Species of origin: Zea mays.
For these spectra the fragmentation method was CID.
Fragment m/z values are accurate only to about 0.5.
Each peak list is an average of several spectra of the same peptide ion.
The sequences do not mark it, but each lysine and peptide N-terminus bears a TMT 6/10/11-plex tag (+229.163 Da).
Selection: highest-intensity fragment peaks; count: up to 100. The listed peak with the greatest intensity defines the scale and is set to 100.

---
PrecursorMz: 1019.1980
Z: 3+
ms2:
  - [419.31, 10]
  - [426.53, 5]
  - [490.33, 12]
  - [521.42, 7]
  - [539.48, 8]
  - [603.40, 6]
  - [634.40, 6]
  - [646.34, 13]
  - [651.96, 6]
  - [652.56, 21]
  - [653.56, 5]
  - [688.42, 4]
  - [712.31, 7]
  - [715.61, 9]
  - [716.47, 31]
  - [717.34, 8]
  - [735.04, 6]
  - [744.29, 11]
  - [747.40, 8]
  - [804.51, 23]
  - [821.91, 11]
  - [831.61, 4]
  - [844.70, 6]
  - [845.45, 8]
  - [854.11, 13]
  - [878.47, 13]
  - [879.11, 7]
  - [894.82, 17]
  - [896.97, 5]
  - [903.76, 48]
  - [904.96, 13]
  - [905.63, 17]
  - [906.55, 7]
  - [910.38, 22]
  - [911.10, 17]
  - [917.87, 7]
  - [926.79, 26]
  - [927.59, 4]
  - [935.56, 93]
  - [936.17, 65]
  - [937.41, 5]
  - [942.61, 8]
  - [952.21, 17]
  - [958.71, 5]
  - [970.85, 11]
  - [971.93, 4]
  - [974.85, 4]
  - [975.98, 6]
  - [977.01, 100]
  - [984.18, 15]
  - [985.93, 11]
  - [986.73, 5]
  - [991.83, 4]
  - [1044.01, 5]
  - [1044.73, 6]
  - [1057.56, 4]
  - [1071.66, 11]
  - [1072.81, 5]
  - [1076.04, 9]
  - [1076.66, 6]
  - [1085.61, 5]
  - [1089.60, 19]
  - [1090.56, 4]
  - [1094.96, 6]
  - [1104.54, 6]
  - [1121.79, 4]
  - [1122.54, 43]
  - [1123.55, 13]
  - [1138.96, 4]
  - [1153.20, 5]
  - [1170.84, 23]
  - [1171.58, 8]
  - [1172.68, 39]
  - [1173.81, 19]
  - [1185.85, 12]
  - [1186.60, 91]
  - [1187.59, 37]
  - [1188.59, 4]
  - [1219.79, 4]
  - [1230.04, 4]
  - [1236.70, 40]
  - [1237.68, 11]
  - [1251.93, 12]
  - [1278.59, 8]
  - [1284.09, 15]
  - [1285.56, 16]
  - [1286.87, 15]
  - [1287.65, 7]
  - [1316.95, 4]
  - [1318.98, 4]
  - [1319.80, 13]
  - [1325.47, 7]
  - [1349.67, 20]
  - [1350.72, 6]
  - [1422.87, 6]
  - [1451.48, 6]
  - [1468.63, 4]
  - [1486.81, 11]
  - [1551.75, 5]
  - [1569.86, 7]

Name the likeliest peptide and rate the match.
IM[Oxidation]LLPEEDPNATHIM[Oxidation]IATGTGVAPFR
Certainty: confident

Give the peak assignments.
  935.56 y18(2+)
  1186.60 b8
  1122.54 y21(2+)
  1236.70 y12
  1187.59 b8 M+1
  716.47 b4
  804.51 y8
  1170.84 y22(2+)
  910.38 b14(2+)
  1349.67 y13
  1089.60 y11
  905.63 y9
  984.18 b15(2+) or y19-H2O(2+)
  1284.09 y24(2+) or b22(2+)
  646.34 y6
  854.11 b13(2+)
  490.33 y4 or b2
  1237.68 y12 M+1
  1486.81 y14
  1071.66 b7
  744.29 y14(2+)
  419.31 y3
  1076.04 b17(2+)
  717.34 b4 M+1
  747.40 y7
  942.61 b6
  906.55 y9 M+1
  1569.86 b12
  603.40 b3
  1350.72 y13 M+1
  1551.75 b12-H2O
  1072.81 b7 M+1
  1090.56 y11 M+1
  1057.56 y20(2+)

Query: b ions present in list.
b3, b4, b6, b7, b8, b12, b13, b14 and b17.